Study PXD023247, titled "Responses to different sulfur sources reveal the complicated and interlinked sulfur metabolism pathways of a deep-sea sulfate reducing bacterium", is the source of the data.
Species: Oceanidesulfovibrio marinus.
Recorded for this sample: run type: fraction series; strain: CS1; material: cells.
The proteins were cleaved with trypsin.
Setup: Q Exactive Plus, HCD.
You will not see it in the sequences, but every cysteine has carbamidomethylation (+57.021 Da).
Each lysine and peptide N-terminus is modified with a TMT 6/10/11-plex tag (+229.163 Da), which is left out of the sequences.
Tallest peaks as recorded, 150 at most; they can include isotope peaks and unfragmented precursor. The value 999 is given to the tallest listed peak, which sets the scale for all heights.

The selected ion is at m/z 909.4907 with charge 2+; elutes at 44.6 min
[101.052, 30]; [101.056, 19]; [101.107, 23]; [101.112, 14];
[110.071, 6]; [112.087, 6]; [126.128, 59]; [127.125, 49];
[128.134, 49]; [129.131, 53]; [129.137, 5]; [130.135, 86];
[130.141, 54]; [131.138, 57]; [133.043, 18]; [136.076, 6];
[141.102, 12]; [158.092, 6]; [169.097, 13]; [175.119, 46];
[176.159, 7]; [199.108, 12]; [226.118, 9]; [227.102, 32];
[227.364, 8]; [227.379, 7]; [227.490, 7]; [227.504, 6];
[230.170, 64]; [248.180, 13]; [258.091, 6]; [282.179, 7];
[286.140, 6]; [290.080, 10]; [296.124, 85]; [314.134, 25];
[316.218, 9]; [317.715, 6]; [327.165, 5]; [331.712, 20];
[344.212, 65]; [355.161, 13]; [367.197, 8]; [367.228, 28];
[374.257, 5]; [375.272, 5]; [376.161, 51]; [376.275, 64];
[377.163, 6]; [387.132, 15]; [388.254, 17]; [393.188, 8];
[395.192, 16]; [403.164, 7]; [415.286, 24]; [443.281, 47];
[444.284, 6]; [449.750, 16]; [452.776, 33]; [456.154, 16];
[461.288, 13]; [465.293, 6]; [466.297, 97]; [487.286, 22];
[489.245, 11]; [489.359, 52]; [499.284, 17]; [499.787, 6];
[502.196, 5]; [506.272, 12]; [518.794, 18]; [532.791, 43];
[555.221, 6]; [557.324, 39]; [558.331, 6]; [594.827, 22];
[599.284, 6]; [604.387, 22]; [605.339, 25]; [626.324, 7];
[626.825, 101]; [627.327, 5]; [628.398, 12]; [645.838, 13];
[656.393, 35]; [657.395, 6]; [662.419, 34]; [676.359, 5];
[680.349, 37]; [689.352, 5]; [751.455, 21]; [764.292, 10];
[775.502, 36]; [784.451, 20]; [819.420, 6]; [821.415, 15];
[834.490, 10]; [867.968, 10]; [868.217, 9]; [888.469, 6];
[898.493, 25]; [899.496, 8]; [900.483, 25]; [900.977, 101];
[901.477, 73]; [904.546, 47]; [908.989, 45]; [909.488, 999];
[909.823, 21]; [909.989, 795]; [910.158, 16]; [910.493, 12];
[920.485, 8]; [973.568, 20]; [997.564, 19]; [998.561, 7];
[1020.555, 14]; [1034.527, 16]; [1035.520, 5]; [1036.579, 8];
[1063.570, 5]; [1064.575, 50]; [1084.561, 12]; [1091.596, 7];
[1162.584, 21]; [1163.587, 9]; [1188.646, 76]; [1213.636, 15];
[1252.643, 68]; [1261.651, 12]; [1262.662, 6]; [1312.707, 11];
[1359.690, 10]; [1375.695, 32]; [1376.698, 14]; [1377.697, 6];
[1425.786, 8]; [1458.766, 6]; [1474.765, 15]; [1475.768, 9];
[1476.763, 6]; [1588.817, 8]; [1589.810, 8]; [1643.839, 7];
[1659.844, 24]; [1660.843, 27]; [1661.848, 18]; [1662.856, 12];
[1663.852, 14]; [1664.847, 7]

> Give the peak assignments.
[(175.119, "y1 +R"), (393.188, "y2 +W[Dioxidation]"), (506.272, "y3 +L"), (605.339, "y4 +V"), (821.415, "y6 +SE"), (920.485, "y7 +V"), (1034.527, "y8 +N"), (1162.584, "y9 +Q"), (1261.651, "y10 +V"), (1375.695, "y11 +N"), (1474.765, "y12 +V"), (344.212, "b1 +N"), (443.281, "b2 +V"), (557.324, "b3 +N"), (656.393, "b4 +V"), (784.451, "b5 +Q"), (898.493, "b6 +N"), (997.564, "b7 +V"), (1213.636, "b9 +SE"), (1312.707, "b10 +V"), (1425.786, "b11 +L"), (158.092, "y1-NH3"), (376.161, "y2-NH3"), (489.245, "y3-NH3"), (316.218, "a1"), (415.286, "a2"), (628.398, "a4"), (900.483, "parent-H2O²⁺"), (900.977, "parent-NH3²⁺"), (909.488, "parent²⁺"), (112.087, "imm(R-NH3)"), (230.170, "intact tag"), (126.128, "reporter"), (127.125, "reporter"), (128.134, "reporter"), (129.131, "reporter"), (129.137, "reporter"), (130.135, "reporter"), (130.141, "reporter"), (131.138, "reporter"), (377.163, "y2-NH3 iso1"), (444.284, "b2 iso1"), (558.331, "b3 iso1"), (657.395, "b4 iso1"), (899.496, "b6 iso1"), (901.477, "parent-NH3²⁺ iso1"), (909.989, "parent²⁺ iso1"), (910.493, "parent²⁺ iso2"), (998.561, "b7 iso1"), (1163.587, "y9 iso1"), (1262.662, "y10 iso1"), (1376.698, "y11 iso1"), (1377.697, "y11 iso2"), (1475.768, "y12 iso1"), (1476.763, "y12 iso2")]

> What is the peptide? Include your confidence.
NVNVQNVSEVLW[Dioxidation]R - 0.90

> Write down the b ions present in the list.
b1, b2, b3, b4, b5, b6, b7, b9, b10 and b11.

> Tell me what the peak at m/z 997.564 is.
Ion: b7. m/z: 997.564. Corresponds to the first 7 residues (NVNVQNV), charge 1+.